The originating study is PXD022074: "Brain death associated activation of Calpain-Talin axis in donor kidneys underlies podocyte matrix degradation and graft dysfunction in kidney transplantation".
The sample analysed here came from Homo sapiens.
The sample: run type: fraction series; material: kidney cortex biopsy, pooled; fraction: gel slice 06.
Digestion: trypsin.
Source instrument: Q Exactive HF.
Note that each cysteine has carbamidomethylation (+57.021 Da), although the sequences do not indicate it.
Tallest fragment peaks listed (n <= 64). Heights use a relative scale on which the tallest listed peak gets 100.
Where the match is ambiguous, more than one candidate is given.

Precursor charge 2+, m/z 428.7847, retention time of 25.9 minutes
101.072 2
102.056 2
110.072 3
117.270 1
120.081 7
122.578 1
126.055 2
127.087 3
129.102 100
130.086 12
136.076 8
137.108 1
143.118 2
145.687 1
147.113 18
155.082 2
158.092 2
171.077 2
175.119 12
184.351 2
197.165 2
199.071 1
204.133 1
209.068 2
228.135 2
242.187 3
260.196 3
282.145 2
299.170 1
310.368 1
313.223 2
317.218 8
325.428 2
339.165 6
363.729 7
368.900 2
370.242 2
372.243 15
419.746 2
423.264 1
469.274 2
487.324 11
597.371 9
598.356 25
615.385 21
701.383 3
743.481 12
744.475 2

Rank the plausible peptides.
IKQGLGLK
Match confidence: almost certain, 99%
Other contenders: n/a

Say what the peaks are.
101.072 → immonium Q
129.102 → y1-H2O
130.086 → y1-NH3
147.113 → y1
228.135 → int(GLG)
242.187 → b2
260.196 → y2
299.170 → int(QGL)
317.218 → y3
363.729 → y7-NH3++
370.242 → b3
372.243 → y7++
487.324 → y5
597.371 → b6
598.356 → y6-NH3
615.385 → y6
743.481 → y7

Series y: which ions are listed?
y1, y2, y3, y5, y6 and y7.